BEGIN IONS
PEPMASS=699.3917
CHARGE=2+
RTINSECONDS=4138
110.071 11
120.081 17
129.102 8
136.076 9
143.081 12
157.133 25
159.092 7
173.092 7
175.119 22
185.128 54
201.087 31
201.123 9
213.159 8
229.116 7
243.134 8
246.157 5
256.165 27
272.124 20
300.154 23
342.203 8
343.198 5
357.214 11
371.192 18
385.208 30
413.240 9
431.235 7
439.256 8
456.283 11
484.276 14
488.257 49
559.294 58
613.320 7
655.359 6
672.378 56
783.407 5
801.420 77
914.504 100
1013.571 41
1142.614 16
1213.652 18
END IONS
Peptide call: LAAEVLELAGNAAR (0.99)
Modified residues: none | Calculated monoisotopic mass: 1396.7674 Da | Share of listed intensity explained: 91% | Bond coverage: 11 of 13 | Termini: one end was not made by the enzyme | Order not shown by the fragments: L1-A2, N11-A12
Explained peaks: {"int(AA)": 143.081, "a2": 157.133, "int(AE-CO)": 173.092, "y1": 175.119, "b2": 185.128, "int(AE)": 201.087, "int(EV-CO)": 201.123, "int(VL)": 213.159, "int(EV)": 229.116, "int(LE)": 243.134, "y2": 246.157, "b3": 256.165, "int(AAE)": 272.124, "int(AEV)": 300.154, "int(EVL)": 342.203, "a4": 357.214, "int(AAEV)": 371.192, "b4": 385.208, "int(AEVL)": 413.240, "y4": 431.235, "a5": 456.283, "b5": 484.276, "y5": 488.257, "y6": 559.294, "y7": 672.378, "y8-H2O": 783.407, "y8": 801.420, "y9": 914.504, "y10": 1013.571, "y11": 1142.614, "y12": 1213.652}

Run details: The sample analysed here came from Drosophila melanogaster. Digestion: trypsin. Spectra were acquired by HCD fragmentation; the instrument was Q Exactive.